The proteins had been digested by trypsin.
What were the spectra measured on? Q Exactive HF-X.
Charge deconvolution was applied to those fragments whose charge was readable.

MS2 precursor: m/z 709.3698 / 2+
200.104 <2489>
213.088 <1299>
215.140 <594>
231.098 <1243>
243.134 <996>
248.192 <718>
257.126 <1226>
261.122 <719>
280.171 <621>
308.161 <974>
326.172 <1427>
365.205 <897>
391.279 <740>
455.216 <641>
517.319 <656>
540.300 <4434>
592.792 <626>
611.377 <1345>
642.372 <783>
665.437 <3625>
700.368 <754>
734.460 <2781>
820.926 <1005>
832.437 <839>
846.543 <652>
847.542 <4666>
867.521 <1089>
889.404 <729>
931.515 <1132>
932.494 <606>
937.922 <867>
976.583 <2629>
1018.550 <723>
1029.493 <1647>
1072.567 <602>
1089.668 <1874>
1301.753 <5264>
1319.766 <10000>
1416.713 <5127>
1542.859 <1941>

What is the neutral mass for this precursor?
1416.725 Da, i.e. (m/z − 1.00728) × 2.

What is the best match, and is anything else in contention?
1) ETIELS(ph)PTGR(+6)PK(+4): 99%

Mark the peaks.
{"213.088": "b2-H2O", "231.098": "b2", "248.192": "y2", "326.172": "b3-H2O", "455.216": "b4-H2O", "665.437": "y6", "700.368": "prec-H2O++", "734.460": "y7-H3PO4", "832.437": "y7", "847.542": "y8-H3PO4", "976.583": "y9-H3PO4", "1072.567": "b10-H3PO4", "1089.668": "y10-H3PO4"}

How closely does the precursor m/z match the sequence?
The computed m/z is 709.3702; the error is therefore -0.6 ppm.

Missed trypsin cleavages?
None present.

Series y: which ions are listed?
y2, y6 and y7.

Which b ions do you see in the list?
b2.